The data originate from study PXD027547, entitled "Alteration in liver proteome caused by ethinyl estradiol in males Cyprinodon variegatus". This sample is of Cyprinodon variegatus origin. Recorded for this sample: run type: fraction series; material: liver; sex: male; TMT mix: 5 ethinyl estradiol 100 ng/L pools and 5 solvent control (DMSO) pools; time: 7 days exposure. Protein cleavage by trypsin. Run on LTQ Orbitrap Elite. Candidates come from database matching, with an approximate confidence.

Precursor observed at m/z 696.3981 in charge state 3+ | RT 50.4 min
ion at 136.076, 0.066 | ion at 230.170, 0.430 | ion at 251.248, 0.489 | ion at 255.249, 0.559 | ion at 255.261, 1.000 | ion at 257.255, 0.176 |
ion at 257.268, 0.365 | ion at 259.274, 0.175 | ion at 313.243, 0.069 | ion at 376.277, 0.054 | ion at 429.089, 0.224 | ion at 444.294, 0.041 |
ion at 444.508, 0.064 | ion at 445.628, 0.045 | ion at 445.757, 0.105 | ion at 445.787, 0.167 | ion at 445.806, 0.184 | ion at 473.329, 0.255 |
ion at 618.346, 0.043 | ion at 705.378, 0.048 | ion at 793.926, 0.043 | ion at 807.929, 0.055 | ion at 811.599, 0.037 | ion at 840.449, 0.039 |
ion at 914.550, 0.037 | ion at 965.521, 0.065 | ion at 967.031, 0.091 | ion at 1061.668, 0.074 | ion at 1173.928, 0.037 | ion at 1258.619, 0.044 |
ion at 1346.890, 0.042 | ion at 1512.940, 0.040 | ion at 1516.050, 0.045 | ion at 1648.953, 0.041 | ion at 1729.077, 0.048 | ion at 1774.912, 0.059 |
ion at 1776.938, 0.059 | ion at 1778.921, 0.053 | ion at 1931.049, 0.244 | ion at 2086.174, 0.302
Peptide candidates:
1) K(+229.16)MESYGTSSGK(+229.16)PK(+229.16) | 0.75
2) (+229.16)-KMESYGTSSGK(+229.16)PK(+229.16) | 0.15
Precursor neutral mass: 2086.172 Da
Annotated peaks, taking the likeliest candidate:
immonium Y 136.076
intact tag 230.170
y1 376.277
y2 473.329
b3 618.346
b4 705.378
b11++ 807.929
y6 1061.668